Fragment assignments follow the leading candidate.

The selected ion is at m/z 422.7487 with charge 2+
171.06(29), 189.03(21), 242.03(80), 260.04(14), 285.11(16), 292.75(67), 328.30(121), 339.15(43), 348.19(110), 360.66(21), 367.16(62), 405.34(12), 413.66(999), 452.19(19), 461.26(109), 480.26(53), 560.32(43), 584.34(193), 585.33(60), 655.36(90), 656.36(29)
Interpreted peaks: 285.11 [b3+], 348.19 [y3+], 367.16 [b4-NH3+], 413.66 [p-H2O++], 461.26 [y4+], 480.26 [b5-NH3+], 560.32 [y5+], 584.34 [b6+], 585.33 [b6+ iso1]
Interpretation: QGVVISNK 98%
Modified residues: none; Mass error: +1.7 ppm; Explained intensity: 75%; Observed mass: 843.483 Da

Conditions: Proteins were cut into peptides with trypsin. The mass spectrometer used was LTQ Orbitrap Velos, with CID as the fragmentation method. The fragment scans are low resolution (about ±0.5 m/z).